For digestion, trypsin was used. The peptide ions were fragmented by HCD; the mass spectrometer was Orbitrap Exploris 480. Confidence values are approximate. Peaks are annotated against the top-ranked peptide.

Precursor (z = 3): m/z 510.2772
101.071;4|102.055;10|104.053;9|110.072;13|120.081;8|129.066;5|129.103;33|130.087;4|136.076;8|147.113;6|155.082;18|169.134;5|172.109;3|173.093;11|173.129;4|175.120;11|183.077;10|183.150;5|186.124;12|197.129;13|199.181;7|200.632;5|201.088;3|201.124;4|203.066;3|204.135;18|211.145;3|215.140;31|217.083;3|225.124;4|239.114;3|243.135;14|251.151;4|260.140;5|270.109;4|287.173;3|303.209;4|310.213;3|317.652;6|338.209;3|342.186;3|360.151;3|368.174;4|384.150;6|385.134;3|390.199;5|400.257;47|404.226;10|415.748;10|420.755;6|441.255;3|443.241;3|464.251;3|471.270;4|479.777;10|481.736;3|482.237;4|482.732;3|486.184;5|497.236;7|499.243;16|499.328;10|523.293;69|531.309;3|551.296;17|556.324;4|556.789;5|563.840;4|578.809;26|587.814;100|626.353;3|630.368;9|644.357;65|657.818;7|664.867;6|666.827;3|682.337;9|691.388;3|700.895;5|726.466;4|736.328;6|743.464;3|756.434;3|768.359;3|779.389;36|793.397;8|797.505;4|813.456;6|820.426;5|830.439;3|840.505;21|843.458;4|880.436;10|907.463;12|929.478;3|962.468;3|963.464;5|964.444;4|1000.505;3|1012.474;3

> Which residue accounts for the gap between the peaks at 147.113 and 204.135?
It works out to 57.022, which fits glycine (G) (residue mass 57.021).

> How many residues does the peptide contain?
A total of 15 residues.

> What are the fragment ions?
147.113 = y_1+ | 204.135 = y_2+ | 400.257 = y_4+ | 200.632 = y_4++ | 499.328 = y_5+ | 630.368 = y_6+ | 840.505 = y_8+ | 420.755 = y_8++ | 563.840 = y_11++ | 664.867 = y_13++ | 201.088 = b_2+ | 129.103 = y_1-H2O+ | 130.087 = y_1-NH3+ | 186.124 = y_2-H2O+ | 691.388 = y_14-H2O++ | 183.077 = b_2-H2O+ | 270.109 = b_3-H2O+ | 385.134 = b_4-H2O+ | 486.184 = b_5-H2O+ | 768.359 = b_8-H2O+ | 1012.474 = b_10-H2O+ | 102.055 = a_1+ | 173.093 = a_2+ | 287.173 = internal TGK | 342.186 = internal PIM | 441.255 = internal PIMV | 104.053 = immonium M

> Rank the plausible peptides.
EASDTGKPIMVPVGK 99%

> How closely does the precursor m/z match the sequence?
Expected m/z 510.2728; deviation +8.6 ppm.

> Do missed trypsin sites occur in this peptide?
The peptide contains none.